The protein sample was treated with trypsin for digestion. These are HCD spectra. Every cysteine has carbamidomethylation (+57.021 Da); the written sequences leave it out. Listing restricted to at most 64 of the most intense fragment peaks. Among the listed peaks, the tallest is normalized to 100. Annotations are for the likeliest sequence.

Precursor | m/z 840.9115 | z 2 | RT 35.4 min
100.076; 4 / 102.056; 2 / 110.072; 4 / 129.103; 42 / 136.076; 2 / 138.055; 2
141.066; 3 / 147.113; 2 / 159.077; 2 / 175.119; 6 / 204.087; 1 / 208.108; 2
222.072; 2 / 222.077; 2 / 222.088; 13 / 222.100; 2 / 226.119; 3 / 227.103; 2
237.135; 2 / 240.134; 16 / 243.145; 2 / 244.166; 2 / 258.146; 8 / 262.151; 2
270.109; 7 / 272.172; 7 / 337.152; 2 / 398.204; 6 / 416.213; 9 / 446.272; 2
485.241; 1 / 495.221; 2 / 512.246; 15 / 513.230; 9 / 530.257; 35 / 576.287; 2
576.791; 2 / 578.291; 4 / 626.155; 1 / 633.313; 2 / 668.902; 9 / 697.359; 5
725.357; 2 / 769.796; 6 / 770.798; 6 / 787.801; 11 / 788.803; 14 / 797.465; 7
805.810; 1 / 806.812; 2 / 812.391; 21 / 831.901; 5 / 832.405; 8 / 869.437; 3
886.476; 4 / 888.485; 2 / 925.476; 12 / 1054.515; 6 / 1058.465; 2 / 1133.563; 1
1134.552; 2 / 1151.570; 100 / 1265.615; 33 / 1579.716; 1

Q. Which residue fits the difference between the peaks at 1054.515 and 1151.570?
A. The gap equals 97.055 and corresponds to proline (P), which has a residue mass of 97.053.

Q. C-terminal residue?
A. R (arginine).

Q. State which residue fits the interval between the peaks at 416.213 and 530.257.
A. The distance between the peaks is 114.044, which fits the residue mass of asparagine (N), 114.043.

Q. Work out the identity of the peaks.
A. y1+ +R (175.119); y2+ +S (262.151); y5+ +TQS (578.291); y6+ +F (725.357); y7+ +S (812.391); y8+ +I (925.476); y9+ +E (1054.515); y10+ +P (1151.570); y10++ (576.287); y11+ +N (1265.615); y11++ (633.313); y12++ +K (697.359); b2+ +GT (159.077); b4+ +EK (416.213); b5+ +N (530.257); b8+ +PEI (869.437); y10-H2O+ (1133.563); y10-NH3+ (1134.552); b2-H2O+ (141.066); b3-H2O+ (270.109); b4-H2O+ (398.204); b5-H2O+ (512.246); b5-NH3+ (513.230); p-H2O++ (831.901); p-NH3++ (832.405); internal PE (227.103); internal EK-H2O (240.134); internal KN (243.145); internal EK (258.146); imm(E) (102.056); y10++ 13C (576.791)

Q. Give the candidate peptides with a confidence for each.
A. GTEKNPEISFTQSSR
Estimated probability: 99%